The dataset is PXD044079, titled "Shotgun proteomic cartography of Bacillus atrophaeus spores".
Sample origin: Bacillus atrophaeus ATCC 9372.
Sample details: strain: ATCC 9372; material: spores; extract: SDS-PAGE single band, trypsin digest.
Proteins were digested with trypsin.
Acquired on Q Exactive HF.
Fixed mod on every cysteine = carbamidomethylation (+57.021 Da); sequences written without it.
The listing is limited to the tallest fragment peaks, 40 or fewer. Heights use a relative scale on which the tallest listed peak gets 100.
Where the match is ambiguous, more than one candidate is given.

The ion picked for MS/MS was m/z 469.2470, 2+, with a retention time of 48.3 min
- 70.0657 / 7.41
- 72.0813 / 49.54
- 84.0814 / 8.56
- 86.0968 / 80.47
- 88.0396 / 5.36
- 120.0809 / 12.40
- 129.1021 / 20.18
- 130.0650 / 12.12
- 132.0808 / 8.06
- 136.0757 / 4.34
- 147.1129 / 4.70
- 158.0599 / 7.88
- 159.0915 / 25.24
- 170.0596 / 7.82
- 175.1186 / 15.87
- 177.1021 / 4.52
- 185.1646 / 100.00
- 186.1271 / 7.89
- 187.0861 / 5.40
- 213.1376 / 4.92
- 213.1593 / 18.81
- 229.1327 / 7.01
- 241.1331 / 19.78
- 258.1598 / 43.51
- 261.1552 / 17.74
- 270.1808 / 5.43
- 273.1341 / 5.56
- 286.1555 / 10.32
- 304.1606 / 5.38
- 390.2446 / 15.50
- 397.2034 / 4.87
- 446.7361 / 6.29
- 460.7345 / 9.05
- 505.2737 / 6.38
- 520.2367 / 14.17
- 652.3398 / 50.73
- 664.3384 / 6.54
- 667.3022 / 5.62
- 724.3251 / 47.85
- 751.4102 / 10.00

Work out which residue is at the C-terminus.
Arginine, R.

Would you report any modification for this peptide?
No modification to report.

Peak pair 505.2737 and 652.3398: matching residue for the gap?
The separation is 147.0661, consistent with phenylalanine (F) at residue mass 147.0684.

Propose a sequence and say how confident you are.
WVFDSKR (0.99)

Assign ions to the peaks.
imm(V)	72.08
imm(K-NH3)	84.08
imm(D)	88.04
imm(F)	120.08
imm(W)	159.09
y1	175.12
a2	258.16
b2	286.16
y3	390.24
p-NH3 2+	460.73
y4	505.27
y5	652.34
y6	751.41
Likely co-fragmented peptide: VIGFGSDNK (2+), giving y1 147.11, b2 213.16, y2 261.16, b3 270.18, y5 520.24, y6 667.30, y7 724.33